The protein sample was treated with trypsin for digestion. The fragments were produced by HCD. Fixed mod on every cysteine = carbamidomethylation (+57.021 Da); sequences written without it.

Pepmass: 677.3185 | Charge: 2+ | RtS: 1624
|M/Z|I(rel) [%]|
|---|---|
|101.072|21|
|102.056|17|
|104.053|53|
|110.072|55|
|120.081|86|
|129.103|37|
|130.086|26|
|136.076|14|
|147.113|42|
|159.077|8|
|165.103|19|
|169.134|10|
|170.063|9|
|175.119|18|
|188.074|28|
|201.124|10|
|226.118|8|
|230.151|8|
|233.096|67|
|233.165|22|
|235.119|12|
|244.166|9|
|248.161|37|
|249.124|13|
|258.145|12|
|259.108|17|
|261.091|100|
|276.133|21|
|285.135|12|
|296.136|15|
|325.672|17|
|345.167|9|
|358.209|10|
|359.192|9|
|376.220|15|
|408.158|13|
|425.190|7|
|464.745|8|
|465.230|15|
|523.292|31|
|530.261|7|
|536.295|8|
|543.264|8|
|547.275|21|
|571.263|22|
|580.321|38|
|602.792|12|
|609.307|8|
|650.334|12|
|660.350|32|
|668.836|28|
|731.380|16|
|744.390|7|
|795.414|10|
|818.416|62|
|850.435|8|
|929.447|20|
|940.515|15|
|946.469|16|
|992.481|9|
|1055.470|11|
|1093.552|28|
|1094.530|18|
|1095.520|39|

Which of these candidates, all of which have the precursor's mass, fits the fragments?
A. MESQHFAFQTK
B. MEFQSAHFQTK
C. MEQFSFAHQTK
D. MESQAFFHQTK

The answer is B, MEFQSAHFQTK. Matching b and y ions: 7 for A, 12 for B, 8 for C and 7 for D.

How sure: 99%
Ion assignments: 147.113 is y1; 248.161 is y2; 376.220 is y3; 523.292 is y4; 660.350 is y5; 731.380 is y6; 818.416 is y7; 946.469 is y8; 1093.552 is y9; 547.275 is y9++; 261.091 is b2; 408.158 is b3; 129.103 is y1-H2O; 130.086 is y1-NH3; 230.151 is y2-H2O; 358.209 is y3-H2O; 359.192 is y3-NH3; 929.447 is y8-NH3; 465.230 is y8-NH3++; 602.792 is y10-H2O++; 233.096 is a2; 159.077 is int. SA; 276.133 is int. FQ; 285.135 is int. HF; 296.136 is int. SAH; 101.072 is Imm-Q; 102.056 is Imm-E; 104.053 is Imm-M; 110.072 is Imm-H; 120.081 is Imm-F